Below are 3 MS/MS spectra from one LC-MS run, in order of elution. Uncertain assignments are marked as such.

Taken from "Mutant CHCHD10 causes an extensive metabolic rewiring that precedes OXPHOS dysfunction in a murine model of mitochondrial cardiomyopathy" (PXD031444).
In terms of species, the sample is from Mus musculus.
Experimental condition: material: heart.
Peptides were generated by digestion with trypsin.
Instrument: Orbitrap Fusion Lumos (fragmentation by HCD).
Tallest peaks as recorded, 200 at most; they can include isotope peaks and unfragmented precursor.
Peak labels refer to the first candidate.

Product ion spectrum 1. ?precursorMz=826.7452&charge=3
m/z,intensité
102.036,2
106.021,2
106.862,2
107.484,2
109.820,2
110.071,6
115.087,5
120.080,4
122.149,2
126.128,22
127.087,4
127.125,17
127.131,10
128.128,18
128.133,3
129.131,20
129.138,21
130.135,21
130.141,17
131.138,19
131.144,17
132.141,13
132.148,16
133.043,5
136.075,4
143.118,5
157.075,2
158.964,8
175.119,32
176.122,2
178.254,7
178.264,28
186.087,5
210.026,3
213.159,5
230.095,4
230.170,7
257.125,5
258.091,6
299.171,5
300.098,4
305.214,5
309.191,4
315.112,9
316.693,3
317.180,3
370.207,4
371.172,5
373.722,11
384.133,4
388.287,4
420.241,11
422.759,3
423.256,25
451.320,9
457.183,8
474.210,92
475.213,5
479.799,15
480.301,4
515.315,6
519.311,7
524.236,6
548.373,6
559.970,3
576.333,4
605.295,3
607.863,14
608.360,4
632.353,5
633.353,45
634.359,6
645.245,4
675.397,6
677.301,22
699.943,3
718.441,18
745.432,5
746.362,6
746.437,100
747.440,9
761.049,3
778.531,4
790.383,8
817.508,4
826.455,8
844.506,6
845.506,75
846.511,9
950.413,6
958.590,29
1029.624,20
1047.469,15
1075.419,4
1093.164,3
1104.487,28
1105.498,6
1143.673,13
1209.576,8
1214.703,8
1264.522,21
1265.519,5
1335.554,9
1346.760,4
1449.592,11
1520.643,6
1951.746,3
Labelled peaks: [(175.119, "y1"), (677.301, "y5"), (790.383, "y6"), (950.413, "y7"), (1047.469, "y8"), (524.236, "y8^2"), (1104.487, "y9"), (1264.522, "y10"), (1335.554, "y11"), (1449.592, "y12"), (1520.643, "y13"), (420.241, "b1"), (519.311, "b2"), (576.333, "b3"), (633.353, "b4"), (746.437, "b5"), (845.506, "b6"), (958.590, "b7"), (1029.624, "b8"), (1143.673, "b9"), (1214.703, "b10"), (474.210, "y3-H2O"), (718.441, "a5"), (817.508, "a6"), (186.087, "int. AN"), (213.159, "int. IV"), (230.095, "int. PC[+57.0215]-CO"), (257.125, "int. ANA"), (258.091, "int. PC[+57.0215]"), (299.171, "int. LAN"), (315.112, "int. C[+57.0215]GP"), (370.207, "int. LANA"), (371.172, "int. PC[+57.0215]I"), (133.043, "C(cam) immonium"), (305.214, "whole tag"), (126.128, "reporter ion"), (127.125, "reporter ion"), (127.131, "reporter ion"), (128.128, "reporter ion"), (128.133, "reporter ion"), (129.131, "reporter ion"), (129.138, "reporter ion"), (130.135, "reporter ion"), (130.141, "reporter ion"), (131.138, "reporter ion"), (131.144, "reporter ion"), (132.141, "reporter ion"), (132.148, "reporter ion"), (176.122, "y1 M+1"), (475.213, "y3-H2O M+1"), (634.359, "b4 M+1"), (747.440, "b5 M+1"), (846.511, "b6 M+1"), (1105.498, "y9 M+1"), (1265.519, "y10 M+1")]
Matches:
#1 [+304.2071]-DVGGIVLANAC[+57.0215]GPC[+57.0215]IGQW[+15.9949]DR | likely, 70%
#2 another sequence or form | long shot, 30%

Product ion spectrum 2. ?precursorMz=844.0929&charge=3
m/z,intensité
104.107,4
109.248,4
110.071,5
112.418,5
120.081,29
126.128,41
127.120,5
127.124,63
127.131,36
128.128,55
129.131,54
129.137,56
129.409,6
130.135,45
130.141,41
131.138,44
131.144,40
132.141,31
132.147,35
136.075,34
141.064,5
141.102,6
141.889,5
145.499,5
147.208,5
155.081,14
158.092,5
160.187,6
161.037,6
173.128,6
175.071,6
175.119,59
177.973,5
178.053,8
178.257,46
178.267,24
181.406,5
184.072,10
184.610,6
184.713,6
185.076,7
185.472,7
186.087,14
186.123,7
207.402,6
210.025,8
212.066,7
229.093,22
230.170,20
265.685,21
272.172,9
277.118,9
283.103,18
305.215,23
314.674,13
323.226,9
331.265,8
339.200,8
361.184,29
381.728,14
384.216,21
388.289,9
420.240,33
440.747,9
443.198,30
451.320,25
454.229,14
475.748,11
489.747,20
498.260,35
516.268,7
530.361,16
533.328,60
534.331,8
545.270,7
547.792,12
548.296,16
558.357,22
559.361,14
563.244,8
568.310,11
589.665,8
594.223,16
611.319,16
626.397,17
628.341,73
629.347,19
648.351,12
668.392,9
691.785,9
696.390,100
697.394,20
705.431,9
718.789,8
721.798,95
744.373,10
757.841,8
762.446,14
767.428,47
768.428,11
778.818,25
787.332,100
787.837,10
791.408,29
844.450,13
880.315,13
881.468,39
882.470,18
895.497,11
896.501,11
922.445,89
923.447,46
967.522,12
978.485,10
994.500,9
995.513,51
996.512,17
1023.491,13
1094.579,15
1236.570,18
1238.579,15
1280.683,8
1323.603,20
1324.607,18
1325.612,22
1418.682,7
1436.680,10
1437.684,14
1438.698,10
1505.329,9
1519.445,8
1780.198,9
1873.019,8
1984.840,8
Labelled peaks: [(175.119, "y1"), (361.184, "y3"), (628.341, "y6"), (314.674, "y6^2"), (791.408, "y7"), (1236.570, "y12"), (1323.603, "y13"), (1436.680, "y14"), (420.240, "b1"), (533.328, "b2"), (696.390, "b3"), (767.428, "b4"), (881.468, "b5"), (995.513, "b6"), (1094.579, "b7"), (158.092, "y1-NH3"), (611.319, "y6-NH3"), (1418.682, "y14-H2O"), (978.485, "b6-NH3"), (668.392, "a3"), (967.522, "a6"), (339.200, "int. PGIA"), (454.229, "int. PGIAD"), (136.075, "Y immonium"), (305.215, "whole tag"), (126.128, "reporter ion"), (127.120, "reporter ion"), (127.124, "reporter ion"), (127.131, "reporter ion"), (128.128, "reporter ion"), (129.131, "reporter ion"), (129.137, "reporter ion"), (130.135, "reporter ion"), (130.141, "reporter ion"), (131.138, "reporter ion"), (131.144, "reporter ion"), (132.141, "reporter ion"), (132.147, "reporter ion"), (534.331, "b2 M+1"), (629.347, "y6 M+1"), (697.394, "b3 M+1"), (768.428, "b4 M+1"), (882.470, "b5 M+1"), (996.512, "b6 M+1"), (1324.607, "y13 M+1"), (1325.612, "y13 M+2"), (1437.684, "y14 M+1"), (1438.698, "y14 M+2")]
Matches:
#1 [+304.2071]-DLYANNVLSGGTT[-18.0106]M[+15.9949]YPGIADR | toss-up, 45%
#2 [+304.2071]-DLYANNVLSGGT[-18.0106]TM[+15.9949]YPGIADR | toss-up, 40%
#3 another sequence or form | long shot, 15%
Too few site-determining ions to place the modification firmly.

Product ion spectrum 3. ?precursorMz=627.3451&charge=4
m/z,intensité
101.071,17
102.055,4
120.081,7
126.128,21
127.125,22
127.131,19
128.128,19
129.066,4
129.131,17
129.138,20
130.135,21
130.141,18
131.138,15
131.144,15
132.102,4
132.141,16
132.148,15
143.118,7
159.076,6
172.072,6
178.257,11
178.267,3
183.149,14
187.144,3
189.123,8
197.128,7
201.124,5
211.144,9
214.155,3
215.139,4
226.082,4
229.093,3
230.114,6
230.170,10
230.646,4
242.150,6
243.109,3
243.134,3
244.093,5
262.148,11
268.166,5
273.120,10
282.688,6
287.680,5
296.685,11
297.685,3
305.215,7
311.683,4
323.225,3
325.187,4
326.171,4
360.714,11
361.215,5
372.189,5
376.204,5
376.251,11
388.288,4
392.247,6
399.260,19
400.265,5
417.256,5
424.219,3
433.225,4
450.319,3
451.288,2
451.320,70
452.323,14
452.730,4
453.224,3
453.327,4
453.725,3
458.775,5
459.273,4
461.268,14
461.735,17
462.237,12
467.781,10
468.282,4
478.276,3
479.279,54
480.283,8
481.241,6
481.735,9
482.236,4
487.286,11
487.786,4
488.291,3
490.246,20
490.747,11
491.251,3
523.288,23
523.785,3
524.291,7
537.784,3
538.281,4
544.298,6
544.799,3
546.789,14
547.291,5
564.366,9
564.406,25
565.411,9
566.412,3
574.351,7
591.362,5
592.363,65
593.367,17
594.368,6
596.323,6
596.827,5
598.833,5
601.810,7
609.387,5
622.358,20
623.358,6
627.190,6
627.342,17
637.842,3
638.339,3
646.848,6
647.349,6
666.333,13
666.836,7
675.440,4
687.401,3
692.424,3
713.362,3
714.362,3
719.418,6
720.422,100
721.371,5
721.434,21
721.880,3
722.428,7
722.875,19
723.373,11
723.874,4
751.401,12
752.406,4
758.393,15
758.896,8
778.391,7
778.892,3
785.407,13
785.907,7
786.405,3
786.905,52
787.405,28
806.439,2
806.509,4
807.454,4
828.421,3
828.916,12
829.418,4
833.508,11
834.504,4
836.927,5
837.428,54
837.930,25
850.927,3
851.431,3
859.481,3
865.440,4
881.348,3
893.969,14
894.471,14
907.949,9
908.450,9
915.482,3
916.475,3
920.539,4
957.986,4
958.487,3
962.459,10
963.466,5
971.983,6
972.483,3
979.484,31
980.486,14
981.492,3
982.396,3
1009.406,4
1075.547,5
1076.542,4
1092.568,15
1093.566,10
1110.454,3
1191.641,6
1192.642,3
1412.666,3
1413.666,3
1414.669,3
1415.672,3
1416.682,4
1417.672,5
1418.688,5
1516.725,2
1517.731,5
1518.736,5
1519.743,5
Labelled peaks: [(451.320, "y1"), (564.406, "y2"), (806.509, "y4"), (601.810, "y7^2"), (666.333, "y8^2"), (722.875, "y9^2"), (758.393, "y10^2"), (786.905, "y11^2"), (837.428, "y12^2"), (893.969, "y13^2"), (392.247, "b1"), (479.279, "b2"), (592.363, "b3"), (720.422, "b4"), (833.508, "b5"), (675.440, "y3-NH3"), (714.362, "y9-NH3^2"), (778.391, "y11-NH3^2"), (828.421, "y12-H2O^2"), (828.916, "y12-NH3^2"), (461.268, "b2-H2O"), (574.351, "b3-H2O"), (451.288, "a2"), (564.366, "a3"), (692.424, "a4"), (627.342, "parent^4"), (129.066, "int. GA"), (159.076, "int. TG"), (187.144, "int. IT-CO"), (197.128, "int. IT-H2O"), (201.124, "int. SI"), (214.155, "int. IQ-CO"), (215.139, "int. IT"), (230.114, "int. TGA"), (242.150, "int. IQ"), (243.109, "int. NQ"), (243.134, "int. LE"), (101.071, "Q immonium"), (102.055, "E immonium"), (305.215, "whole tag"), (126.128, "reporter ion"), (127.125, "reporter ion"), (127.131, "reporter ion"), (128.128, "reporter ion"), (129.131, "reporter ion"), (129.138, "reporter ion"), (130.135, "reporter ion"), (130.141, "reporter ion"), (131.138, "reporter ion"), (131.144, "reporter ion"), (132.141, "reporter ion"), (132.148, "reporter ion"), (452.323, "y1 M+1"), (453.327, "y1 M+2"), (480.283, "b2 M+1"), (565.411, "y2 M+1"), (566.412, "y2 M+2"), (593.367, "b3 M+1"), (594.368, "b3 M+2"), (666.836, "y8^2 M+1"), (723.373, "y9^2 M+1"), (723.874, "y9^2 M+2"), (758.896, "y10^2 M+1"), (778.892, "y11-NH3^2 M+1"), (787.405, "y11^2 M+1"), (829.418, "y12-NH3^2 M+1"), (834.504, "b5 M+1"), (837.930, "y12^2 M+1"), (894.471, "y13^2 M+1")]
Matches:
#1 [+304.2071]-SSIQITGALEDQMNQLK[+304.2071] with a sodium ion in place of a proton (+21.982 Da); the site is not settled | very likely, 90%
Protein: Alpha-actinin-2 (Actn2, Q9JI91)